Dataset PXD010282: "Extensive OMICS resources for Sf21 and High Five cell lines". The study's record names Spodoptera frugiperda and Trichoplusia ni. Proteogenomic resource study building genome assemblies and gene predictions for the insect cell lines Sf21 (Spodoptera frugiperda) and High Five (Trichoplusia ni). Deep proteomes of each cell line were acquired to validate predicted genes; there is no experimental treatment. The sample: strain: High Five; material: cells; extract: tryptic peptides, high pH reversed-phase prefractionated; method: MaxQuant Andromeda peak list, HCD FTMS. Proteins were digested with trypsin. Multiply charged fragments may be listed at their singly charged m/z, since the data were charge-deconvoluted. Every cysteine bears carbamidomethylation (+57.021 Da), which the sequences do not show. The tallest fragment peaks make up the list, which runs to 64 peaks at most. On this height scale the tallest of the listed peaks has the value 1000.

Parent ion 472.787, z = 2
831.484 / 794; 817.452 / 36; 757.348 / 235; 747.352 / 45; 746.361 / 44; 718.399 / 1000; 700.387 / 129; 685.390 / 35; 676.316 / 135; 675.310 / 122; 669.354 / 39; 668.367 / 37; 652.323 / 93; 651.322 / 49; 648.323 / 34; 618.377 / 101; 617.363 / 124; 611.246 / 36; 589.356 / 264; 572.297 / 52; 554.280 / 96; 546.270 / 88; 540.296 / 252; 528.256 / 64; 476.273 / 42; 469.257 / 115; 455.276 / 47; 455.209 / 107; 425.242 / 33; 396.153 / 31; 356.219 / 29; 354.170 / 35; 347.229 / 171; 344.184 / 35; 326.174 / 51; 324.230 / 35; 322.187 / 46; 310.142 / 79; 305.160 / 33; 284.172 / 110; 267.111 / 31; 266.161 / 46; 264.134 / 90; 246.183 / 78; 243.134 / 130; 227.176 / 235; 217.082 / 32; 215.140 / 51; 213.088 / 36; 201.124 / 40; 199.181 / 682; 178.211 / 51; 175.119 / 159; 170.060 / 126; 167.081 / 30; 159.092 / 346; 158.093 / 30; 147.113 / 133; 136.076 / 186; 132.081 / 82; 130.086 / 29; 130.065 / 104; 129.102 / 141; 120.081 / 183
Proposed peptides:
#1 ILELETVK: very strong
Theoretical neutral mass: 943.5590 Da
Backbone bonds with an ion: 7 of 7
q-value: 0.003
Measured neutral mass: 943.559 Da
Matched peaks: 147.113 [y1+], 246.183 [y2+], 347.229 [y3+], 476.273 [y4+], 589.356 [y5+], 718.399 [y6+], 831.484 [y7+], 227.176 [b2+], 356.219 [b3+], 129.102 [y1-H2O+], 130.086 [y1-NH3+], 700.387 [y6-H2O+], 199.181 [a2+], 201.124 [int. TV], 215.140 [int. LE-CO], 243.134 [int. LE], 326.174 [int. LET-H2O], 344.184 [int. LET]